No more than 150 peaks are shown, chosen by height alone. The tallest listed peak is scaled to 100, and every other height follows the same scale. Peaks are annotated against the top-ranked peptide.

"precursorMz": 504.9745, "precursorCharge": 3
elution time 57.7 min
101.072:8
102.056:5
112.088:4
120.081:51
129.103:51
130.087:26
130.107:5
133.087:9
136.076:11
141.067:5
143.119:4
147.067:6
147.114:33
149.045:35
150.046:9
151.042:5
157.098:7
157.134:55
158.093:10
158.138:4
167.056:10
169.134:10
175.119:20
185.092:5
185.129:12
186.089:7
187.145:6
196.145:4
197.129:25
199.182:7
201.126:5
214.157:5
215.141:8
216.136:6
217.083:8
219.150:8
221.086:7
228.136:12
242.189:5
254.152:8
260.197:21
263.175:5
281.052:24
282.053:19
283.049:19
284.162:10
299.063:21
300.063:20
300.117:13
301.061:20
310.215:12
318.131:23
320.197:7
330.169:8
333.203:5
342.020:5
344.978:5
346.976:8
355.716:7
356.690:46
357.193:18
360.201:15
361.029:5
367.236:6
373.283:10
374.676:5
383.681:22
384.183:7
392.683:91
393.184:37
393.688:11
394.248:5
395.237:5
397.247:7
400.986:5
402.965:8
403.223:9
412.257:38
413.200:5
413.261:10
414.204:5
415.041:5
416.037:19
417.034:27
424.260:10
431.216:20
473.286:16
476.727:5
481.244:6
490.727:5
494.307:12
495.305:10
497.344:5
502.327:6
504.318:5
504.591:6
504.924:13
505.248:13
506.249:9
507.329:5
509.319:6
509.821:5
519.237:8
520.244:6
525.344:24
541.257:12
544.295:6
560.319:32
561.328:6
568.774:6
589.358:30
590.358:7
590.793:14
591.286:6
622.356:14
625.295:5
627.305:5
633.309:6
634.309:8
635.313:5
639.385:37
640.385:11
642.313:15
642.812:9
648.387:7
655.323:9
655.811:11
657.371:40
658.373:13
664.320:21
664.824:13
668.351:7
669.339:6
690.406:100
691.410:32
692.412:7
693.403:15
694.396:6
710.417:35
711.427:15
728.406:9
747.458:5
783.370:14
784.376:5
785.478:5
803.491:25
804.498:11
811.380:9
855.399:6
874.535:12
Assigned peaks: 147.114: y_1+; 260.197: y_2+; 373.283: y_3+; 187.145: y_3++; 502.327: y_4+; 589.358: y_5+; 690.406: y_6+; 803.491: y_7+; 874.535: y_8+; 216.136: b_2+; 157.098: b_3++; 412.257: b_4+; 525.344: b_5+; 263.175: b_5++; 639.385: b_6+; 320.197: b_6++; 710.417: b_7+; 355.716: b_7++; 129.103: y_1-H2O+; 130.087: y_1-NH3+; 242.189: y_2-H2O+; 785.478: y_7-H2O+; 394.248: b_4-H2O+; 507.329: b_5-H2O+; 622.356: b_6-NH3+; 693.403: b_7-NH3+; 497.344: a_5+; 284.162: internal SPV; 310.215: internal PVI; 318.131: internal TSE; 330.169: internal SEI; 397.247: internal SPVI; 424.260: internal PVIN; 431.216: internal LTSE; 102.056: Imm-E; 130.107: y_1-H2O+ M+1; 413.261: b_4+ M+1; 590.358: y_5+ M+1; 640.385: b_6+ M+1; 691.410: y_6+ M+1; 692.412: y_6+ M+2; 711.427: b_7+ M+1; 804.498: y_7+ M+1
Sequence: KSPVINALTSEILK [99%]
PTMs: none
Formula: C68H121N17O21
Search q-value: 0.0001
Source protein: Lon protease homolog, mitochondrial (PIM1, P36775)
Residues: 391-404
Measured neutral mass: 1511.902 Da

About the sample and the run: The analysed material came from Saccharomyces cerevisiae. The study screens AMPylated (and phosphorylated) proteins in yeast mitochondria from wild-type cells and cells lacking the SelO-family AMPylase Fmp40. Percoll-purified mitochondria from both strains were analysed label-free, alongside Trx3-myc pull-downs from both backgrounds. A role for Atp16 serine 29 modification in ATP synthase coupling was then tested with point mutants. The protein sample was treated with trypsin for digestion. The method of fragmentation was HCD.